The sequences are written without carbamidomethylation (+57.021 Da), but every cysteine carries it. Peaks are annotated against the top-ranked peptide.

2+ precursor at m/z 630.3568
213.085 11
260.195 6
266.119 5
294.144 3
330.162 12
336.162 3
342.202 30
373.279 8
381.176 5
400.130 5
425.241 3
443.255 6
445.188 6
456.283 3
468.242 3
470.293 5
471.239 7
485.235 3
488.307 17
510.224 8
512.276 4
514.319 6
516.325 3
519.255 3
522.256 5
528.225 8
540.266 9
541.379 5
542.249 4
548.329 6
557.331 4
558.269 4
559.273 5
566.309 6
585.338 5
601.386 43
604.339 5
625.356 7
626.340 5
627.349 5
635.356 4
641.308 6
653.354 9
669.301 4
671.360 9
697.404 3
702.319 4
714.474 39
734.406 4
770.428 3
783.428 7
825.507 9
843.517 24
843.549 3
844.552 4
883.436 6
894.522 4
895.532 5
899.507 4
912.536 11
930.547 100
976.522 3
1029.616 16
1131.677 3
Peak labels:
- y2, 260.195
- y3, 373.279
- y4, 488.307
- y5, 601.386
- y6, 714.474
- y7, 843.517
- y8, 930.547
- y9, 1029.616
- b3, 330.162
- y4-H2O, 470.293
- y7-H2O, 825.507
- y8-H2O, 912.536
- b2-H2O, 213.085
- b5-H2O, 528.225
- b6-H2O, 641.308
- int LLD, 342.202
Peptide call: ETVSELLDILK [0.99]
Modified residues: none | Elemental formula: C56H98N12O20 | Precursor mass error: -2.4 ppm | Intensity explained: 60% | Bond coverage: 8 of 10 | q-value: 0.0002 | Neutral mass: 1258.699 Da | Stretches of unproven order: E1-T2, L10-K11

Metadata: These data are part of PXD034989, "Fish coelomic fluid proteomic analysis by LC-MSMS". Protein digestion was performed with trypsin. MS/MS acquired on timsTOF Pro.